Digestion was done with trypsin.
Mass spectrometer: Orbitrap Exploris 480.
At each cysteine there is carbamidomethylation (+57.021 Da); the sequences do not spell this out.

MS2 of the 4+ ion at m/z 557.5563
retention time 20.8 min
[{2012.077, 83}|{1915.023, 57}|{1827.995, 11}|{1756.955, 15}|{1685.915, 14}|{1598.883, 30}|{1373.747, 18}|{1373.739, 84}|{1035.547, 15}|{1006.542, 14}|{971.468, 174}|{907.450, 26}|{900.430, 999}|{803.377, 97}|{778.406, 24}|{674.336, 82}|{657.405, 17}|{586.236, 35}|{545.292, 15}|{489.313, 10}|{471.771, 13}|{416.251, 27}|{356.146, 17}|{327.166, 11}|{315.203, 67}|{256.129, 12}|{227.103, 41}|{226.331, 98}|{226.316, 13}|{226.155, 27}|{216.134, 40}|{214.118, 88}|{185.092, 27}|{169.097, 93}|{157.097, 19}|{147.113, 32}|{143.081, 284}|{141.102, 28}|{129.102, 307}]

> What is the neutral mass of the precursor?
Multiplying (m/z − 1.00728) by 4 gives a neutral mass of 2226.196 Da.

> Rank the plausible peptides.
* SKPSAASPKPGALKESSDKVSR, probability 0.99

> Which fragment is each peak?
b3++ (157.097); b2 (216.134); y4 (489.313); y7 (778.406); y8 (907.450); y20++ (1006.542); y9 (1035.547); y13 (1373.739); y15 (1598.883); y16 (1685.915); y17 (1756.955); y18 (1827.995); y19 (1915.023); y20 (2012.077)
Probably co-isolated: AAAPEEETPAK, 2+, precursor 557.27. Ions: b2 (143.081); y1 (147.113); b3 (214.118); y3 (315.203); y4 (416.251); y5 (545.292); y6 (674.336); y7 (803.377); y8 (900.430); y9 (971.468)